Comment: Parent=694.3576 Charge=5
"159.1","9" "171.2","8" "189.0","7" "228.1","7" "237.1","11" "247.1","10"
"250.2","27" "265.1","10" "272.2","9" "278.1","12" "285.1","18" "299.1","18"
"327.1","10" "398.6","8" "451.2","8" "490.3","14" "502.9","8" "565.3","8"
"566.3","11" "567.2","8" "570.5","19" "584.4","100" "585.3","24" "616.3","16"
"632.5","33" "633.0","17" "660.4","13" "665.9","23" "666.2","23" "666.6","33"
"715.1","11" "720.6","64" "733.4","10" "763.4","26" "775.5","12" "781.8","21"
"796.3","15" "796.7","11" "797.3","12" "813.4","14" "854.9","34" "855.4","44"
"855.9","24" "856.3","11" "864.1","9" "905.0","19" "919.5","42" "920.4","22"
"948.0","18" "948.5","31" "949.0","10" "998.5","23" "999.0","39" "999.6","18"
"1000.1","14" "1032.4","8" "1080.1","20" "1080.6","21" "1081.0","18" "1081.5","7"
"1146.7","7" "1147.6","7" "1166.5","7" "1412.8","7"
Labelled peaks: 272.2 -> y2+ +PR, 584.4 -> y5+ +PSK, 796.3 -> y7+ +PD, 1166.5 -> y10+ +LEK, 855.4 -> y14++, 905.0 -> y15++ +V, 948.0 -> y16++ +S, 632.5 -> y16+++, 999.0 -> y17++ +T, 666.2 -> y17+++, 1080.1 -> y18++ +Y, 720.6 -> y18+++, 616.3 -> b6+, 763.4 -> b7+ +F, 919.5 -> b9+ +VG, 1032.4 -> b10+ +L, 1146.7 -> b11+ +N, 585.3 -> y5+ 13C, 920.4 -> b9+ 13C
Proposed sequence: LKASTDFVGLNYYTSVFSNH[+57.0215]LEKPDPSKPR
Reliability: low
Other possibilities: LKASTDFVGLNYYTSVFSNHLEK[+57.0215]PDPSKPR - very low

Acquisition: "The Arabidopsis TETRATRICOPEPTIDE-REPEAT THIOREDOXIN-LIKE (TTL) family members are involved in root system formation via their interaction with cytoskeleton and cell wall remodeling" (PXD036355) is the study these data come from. Derived from Arabidopsis thaliana. Conditions of this sample: material: seedlings (2-week-old); extract: anti-GFP immunoprecipitate. Proteolytic enzyme: trypsin. Data acquired on Orbitrap Fusion. Fragment m/z values are accurate only to about 0.5.